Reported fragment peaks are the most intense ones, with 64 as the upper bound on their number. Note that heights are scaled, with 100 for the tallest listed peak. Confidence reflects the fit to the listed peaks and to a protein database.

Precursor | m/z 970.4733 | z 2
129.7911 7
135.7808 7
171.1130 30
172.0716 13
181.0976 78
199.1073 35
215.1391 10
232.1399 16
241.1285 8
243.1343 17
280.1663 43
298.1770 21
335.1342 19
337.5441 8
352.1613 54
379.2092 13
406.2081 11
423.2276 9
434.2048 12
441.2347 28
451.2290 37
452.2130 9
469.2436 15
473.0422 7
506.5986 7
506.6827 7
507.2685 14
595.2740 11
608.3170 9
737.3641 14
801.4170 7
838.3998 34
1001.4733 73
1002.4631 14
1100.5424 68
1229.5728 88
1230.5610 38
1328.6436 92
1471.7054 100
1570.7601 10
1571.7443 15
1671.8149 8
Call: GNPTVE[Methyl]VEVYTETGAFGR - 0.90
Theoretical neutral mass: 1938.9323 Da | Mass error: -0.1 ppm | Explained intensity: 85% | Bonds covered: 14 of 17 | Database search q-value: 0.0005 | From protein: Enolase (eno, P37869) | Measured neutral mass: 1938.932 Da | Order not shown by the fragments: G1-N2, G14-A15, G17-R18
Peak assignments:
129.7911 7 ?
135.7808 7 ?
171.1130 30 internal PT-CO
172.0716 13 b2
181.0976 78 internal PT-H2O
199.1073 35 internal PT
215.1391 10 internal VE[Methyl]-CO
232.1399 16 y2
241.1285 8 a3
243.1343 17 internal VE[Methyl]
280.1663 43 internal PTV-H2O
298.1770 21 internal PTV
335.1342 19 ?
337.5441 8 ?
352.1613 54 b4-H2O
379.2092 13 y3
406.2081 11 ?
423.2276 9 ?
434.2048 12 ?
441.2347 28 internal PTVE[Methyl]
451.2290 37 b5-H2O
452.2130 9 b5-NH3
469.2436 15 b5
473.0422 7 ?
506.5986 7 ?
506.6827 7 ?
507.2685 14 y5
595.2740 11 b6-NH3
608.3170 9 y6
737.3641 14 y7
801.4170 7 ?
838.3998 34 y8
1001.4733 73 y9
1002.4631 14 ?
1100.5424 68 y10
1229.5728 88 y11
1230.5610 38 ?
1328.6436 92 y12
1471.7054 100 y13
1570.7601 10 y14
1571.7443 15 ?
1671.8149 8 y15

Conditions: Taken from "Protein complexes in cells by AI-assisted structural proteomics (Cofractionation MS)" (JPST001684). The sample under study is from Bacillus subtilis subsp. subtilis str. 168. Digest: trypsin. The mass spectrometer used for acquisition was Q Exactive.